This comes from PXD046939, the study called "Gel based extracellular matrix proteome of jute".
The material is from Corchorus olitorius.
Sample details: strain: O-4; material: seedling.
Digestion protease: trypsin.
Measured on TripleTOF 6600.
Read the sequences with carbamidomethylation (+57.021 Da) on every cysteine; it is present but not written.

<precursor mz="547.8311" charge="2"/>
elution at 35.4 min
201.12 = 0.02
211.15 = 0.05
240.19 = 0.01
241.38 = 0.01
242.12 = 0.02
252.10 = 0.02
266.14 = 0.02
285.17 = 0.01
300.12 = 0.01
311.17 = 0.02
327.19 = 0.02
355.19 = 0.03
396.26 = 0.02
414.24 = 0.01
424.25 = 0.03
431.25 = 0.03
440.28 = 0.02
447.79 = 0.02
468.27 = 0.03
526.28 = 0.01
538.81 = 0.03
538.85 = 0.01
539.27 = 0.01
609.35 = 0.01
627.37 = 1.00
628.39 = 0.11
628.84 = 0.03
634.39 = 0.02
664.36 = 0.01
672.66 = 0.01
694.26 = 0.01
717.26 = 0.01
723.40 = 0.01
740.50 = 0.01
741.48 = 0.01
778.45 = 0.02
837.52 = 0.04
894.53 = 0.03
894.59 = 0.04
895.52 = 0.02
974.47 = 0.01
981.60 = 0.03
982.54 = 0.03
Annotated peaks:
201.12 → b(2)
311.17 → internal PVN
355.19 → b(4)
414.24 → y(4)-17
424.25 → internal IPVN
431.25 → y(4)
440.28 → a(5)
447.79 → y(9)(2+)
468.27 → b(5)
538.81 → precursor-18(2+)
627.37 → y(6)
634.39 → internal PIPVNI
778.45 → b(8)
837.52 → y(8)
894.53 → y(9)
981.60 → y(10)
Candidates: {"LSGPIPVNIGK": 0.99}
Mods: none
Monoisotopic mass: 1093.6495 Da
Precursor error: -1.7 ppm
Protein match: Leucine-rich repeat-containing N-terminal plant-type domain-containing protein (COLO4_30249, A0A1R3H9S0)
Organism: Corchorus olitorius
Residues the ladder does not order: P6-V7, I9-K11